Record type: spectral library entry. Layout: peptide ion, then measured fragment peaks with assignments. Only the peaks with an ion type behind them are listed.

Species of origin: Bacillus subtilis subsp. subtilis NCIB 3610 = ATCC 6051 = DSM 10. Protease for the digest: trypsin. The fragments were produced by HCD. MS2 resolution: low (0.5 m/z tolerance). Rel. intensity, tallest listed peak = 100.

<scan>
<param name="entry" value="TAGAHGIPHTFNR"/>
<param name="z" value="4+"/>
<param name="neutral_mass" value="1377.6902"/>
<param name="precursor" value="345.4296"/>
<mz>248.1 289.1 337.7 360.3 386.3 419.2 426.8 436.2 437.3 462.4 471.3 537.2 538.2 539.9 674.3 675.3 771.3 772.5 941.5</mz>
<intensity>13 17 29 41 60 6 21 57 11 18 7 100 24 14 18 5 34 14 6</intensity>
<label>"b6++" "y2" "y5++" "y9+++" "y6++" "y3-NH3" "y12+++" "y3" "y3 isotope" "y8-H2O++" "y8++" "y4" "y4 isotope" "y9++" "y5" "y5 isotope" "y6" "y6 isotope" "y8"</label>
</scan>
ID confidence: 99%

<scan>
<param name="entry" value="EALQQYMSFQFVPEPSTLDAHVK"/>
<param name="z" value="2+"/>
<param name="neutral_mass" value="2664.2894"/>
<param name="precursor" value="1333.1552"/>
<mz>201.1 296.1 314.2 383.3 424.2 442.1 454.2 455.2 569.2 705.3 715.3 733.3 734.2 846.2 864.2 933.3 949.4 967.4 1098.3 1193.7</mz>
<intensity>8 7 7 14 7 9 23 7 11 5 17 14 8 10 8 12 11 35 5 100</intensity>
<label>"b2" "b3-H2O" "b3" "y3" "b4-H2O" "b4" "y4" "y4 isotope" "y5" "a6" "b6-H2O" "b6" "b6 isotope" "b7-H2O" "b7" "b8-H2O" "y9-H2O" "y9" "b9" "y11"</label>
</scan>
ID confidence: 99%

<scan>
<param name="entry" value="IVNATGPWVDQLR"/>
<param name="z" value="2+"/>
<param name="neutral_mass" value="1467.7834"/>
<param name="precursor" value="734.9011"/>
<mz>213.2 327.1 398.2 416.2 457.5 499.3 531.2 630.2 653.2 816.4 913.4 914.4 938.4 970.4 971.5 1071.5 1072.6 1125.6 1142.5 1143.4</mz>
<intensity>33 42 14 37 22 7 30 22 17 9 60 21 15 100 34 66 22 14 20 9</intensity>
<label>"b2" "b3" "b4" "y3" "y7++" "b5" "y4" "y5" "b7" "y6" "y7" "y7 isotope" "b9" "y8" "y8 isotope" "y9" "y9 isotope" "y10-NH3" "y10" "y10 isotope"</label>
</scan>
ID confidence: 99%